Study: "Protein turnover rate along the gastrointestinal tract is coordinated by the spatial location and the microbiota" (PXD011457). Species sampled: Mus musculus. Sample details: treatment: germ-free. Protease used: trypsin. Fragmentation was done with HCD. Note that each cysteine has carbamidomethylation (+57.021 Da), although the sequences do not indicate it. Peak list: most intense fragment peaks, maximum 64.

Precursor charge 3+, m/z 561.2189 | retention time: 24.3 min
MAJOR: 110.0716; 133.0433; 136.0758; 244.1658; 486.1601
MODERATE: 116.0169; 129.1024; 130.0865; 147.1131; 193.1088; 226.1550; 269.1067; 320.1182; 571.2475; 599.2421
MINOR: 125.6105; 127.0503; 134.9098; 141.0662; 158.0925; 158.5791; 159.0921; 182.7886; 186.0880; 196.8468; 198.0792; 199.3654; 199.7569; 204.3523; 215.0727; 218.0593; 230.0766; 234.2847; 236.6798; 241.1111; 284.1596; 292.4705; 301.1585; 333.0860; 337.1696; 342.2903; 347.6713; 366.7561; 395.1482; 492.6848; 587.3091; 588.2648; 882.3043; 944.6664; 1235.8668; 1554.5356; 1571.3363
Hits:
#1 HMCGLCGDYNDDPK - near certain
Molecular formula: C67H100N20O25S3; Monoisotopic mass: 1680.6331 Da; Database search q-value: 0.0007; Protein: Mucin-2 (Fcgbpl1, E9PVG8); Organism: Mus musculus; Order taken from the database: H1-M2, C6-Y9, N10-D12
Peak identities: 110.0716 imm H, 129.1024 y1-H2O, 130.0865 y1-NH3, 133.0433 imm C(cam), 136.0758 imm Y, 147.1131 y1, 215.0727 b3 2+, 218.0593 CG internal, 226.1550 y2-H2O, 230.0766 ND internal, 241.1111 a2, 244.1658 y2, 269.1067 b2, 333.0860 CGD internal, 486.1601 b4, 571.2475 a5, 588.2648 y5, 599.2421 b5